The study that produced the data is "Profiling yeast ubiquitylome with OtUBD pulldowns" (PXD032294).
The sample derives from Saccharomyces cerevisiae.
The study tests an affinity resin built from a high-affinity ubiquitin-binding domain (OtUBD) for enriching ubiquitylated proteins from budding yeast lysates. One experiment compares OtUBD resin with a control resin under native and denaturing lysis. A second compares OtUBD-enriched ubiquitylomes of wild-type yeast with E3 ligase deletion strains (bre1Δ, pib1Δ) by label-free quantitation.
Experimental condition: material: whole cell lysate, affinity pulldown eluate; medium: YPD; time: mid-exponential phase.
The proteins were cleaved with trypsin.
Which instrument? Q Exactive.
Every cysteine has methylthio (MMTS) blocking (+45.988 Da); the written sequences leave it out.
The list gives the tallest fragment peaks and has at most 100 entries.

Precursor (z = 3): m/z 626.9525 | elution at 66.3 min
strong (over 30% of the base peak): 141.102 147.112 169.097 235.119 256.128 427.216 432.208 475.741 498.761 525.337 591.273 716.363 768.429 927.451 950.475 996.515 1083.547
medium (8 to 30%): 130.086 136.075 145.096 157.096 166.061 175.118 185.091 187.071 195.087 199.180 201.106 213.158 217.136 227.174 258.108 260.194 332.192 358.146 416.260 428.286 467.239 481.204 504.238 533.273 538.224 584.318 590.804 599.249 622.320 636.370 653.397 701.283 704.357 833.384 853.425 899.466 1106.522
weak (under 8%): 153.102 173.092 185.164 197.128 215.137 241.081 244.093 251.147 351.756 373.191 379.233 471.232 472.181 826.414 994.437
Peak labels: {"591.27": "y6", "147.11": "y1", "704.36": "y7", "130.09": "y1-NH3", "833.38": "y8", "217.14": "a2", "504.24": "y5", "332.19": "y3", "373.19": "b3"}
Proposed peptide: MLQEEESAQEISGDANK (prob. 0.90)
Molecular formula: C75H123N21O33S | Calculated monoisotopic mass: 1877.8313 Da | Precursor error: +2.3 ppm | Share of listed intensity explained: 12% | Backbone bonds with an ion: 7 of 16 | Protein: Pre-tRNA-processing protein PTA1 (PTA1, Q01329) | Taxon: Saccharomyces cerevisiae | Precursor neutral mass: 1877.836 Da | Stretches of unproven order: M1-Q3, E4-Q9, G13-D14, A15-N16